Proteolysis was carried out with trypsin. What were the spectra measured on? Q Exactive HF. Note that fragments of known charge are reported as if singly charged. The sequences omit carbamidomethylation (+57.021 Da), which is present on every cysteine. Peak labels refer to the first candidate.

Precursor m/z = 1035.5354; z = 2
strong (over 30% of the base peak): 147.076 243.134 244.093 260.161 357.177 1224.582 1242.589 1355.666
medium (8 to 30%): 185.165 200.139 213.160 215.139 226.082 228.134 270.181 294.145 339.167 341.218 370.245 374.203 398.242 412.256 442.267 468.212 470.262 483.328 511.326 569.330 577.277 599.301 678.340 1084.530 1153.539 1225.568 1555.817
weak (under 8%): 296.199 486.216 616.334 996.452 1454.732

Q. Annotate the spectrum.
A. y1 at 147.076 | y2 at 260.161 | y3 at 374.203 | y5 at 616.334 | b3 at 270.181 | b4 at 341.218 | b5 at 398.242 | b6 at 511.326 | b13 at 1084.530 | b15 at 1242.589 | b16 at 1355.666 | b17 at 1454.732 | y2-NH3 at 243.134 | y3-NH3 at 357.177 | y4-NH3 at 486.216 | y5-NH3 at 599.301 | b12-NH3 at 996.452 | b14-H2O at 1153.539 | b15-H2O at 1224.582 | b15-NH3 at 1225.568 | a5 at 370.245 | a6 at 483.328 | LV-CO internal at 185.165 | NL-CO internal at 200.139 | LV internal at 213.160 | EN-H2O internal at 226.082 | NL internal at 228.134 | EN internal at 244.093 | IENL internal at 470.262

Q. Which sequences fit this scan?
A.
- IGVAGICNGGGGASALVIENLQ (0.99)

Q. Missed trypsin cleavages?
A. No missed cleavages.

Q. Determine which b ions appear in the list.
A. b3, b4, b5, b6, b13, b15, b16 and b17.

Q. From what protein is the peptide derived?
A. acetyl-CoA C-acetyltransferase (BJF96_g4310, A0A2J8ECN1), residues 379 to 400.